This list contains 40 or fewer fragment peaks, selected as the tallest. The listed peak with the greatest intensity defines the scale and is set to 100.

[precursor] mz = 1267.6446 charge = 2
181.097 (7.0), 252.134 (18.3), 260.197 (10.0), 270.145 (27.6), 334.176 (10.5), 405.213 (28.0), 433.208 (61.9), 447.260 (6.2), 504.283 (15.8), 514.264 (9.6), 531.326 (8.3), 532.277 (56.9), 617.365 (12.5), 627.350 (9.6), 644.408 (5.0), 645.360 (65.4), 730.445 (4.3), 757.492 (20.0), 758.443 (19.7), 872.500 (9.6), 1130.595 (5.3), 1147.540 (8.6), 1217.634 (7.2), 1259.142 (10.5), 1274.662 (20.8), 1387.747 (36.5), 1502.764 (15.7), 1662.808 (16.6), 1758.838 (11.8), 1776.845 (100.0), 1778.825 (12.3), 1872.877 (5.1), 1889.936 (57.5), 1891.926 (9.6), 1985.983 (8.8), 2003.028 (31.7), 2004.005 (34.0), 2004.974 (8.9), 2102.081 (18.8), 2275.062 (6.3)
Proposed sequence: PTAYVLINC(cam)DLGSEEDIIRDLK (secure)
Modified residues: carbamidomethylation on C9 | Calculated mass: 2533.2734 Da | Matched intensity: 91% | Backbone bonds with an ion: 15 of 21 | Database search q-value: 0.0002 | Protein: Putative transcriptional regulator, AsnC family (NVIE_029150, A0A060HVW9) | Position in protein: 2-23 | Residues the ladder does not order: P1-A3, E14-D16, R19-D20, L21-K22
Matched peaks:
m/z 181.10: b2-H2O
m/z 252.13: b3-H2O
m/z 260.20: y2
m/z 270.15: b3
m/z 334.18: int(AYV)
m/z 405.21: a4
m/z 433.21: b4
m/z 447.26: int(AYVL)
m/z 504.28: a5
m/z 514.26: b5-H2O
m/z 531.33: y4
m/z 532.28: b5
m/z 617.37: a6
m/z 627.35: b6-H2O
m/z 644.41: y5
m/z 645.36: b6
m/z 730.45: a7
m/z 757.49: y6
m/z 758.44: b7
m/z 872.50: b8
m/z 1130.60: y9
m/z 1147.54: b10
m/z 1217.63: y10
m/z 1259.14: prec-NH3++
m/z 1274.66: y11
m/z 1387.75: y12
m/z 1502.76: y13
m/z 1662.81: y14
m/z 1758.84: y15-H2O
m/z 1776.85: y15
m/z 1872.88: b17-H2O
m/z 1889.94: y16
m/z 2003.03: y17
m/z 2102.08: y18
m/z 2275.06: b20

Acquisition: The material is from Nitrososphaera viennensis EN76. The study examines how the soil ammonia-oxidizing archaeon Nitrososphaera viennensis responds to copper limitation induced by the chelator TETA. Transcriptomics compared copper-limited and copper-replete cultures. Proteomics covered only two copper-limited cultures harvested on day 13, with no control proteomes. Experimental condition: strain: EN76; material: cells; treatment: copper limitation (TETA chelator); time: 13 days; extract: TRIzol protein extract. Digestion enzyme: trypsin. Spectra were acquired on Q Exactive Plus. Where isotope peaks gave a fragment's charge, it was converted to its singly charged m/z.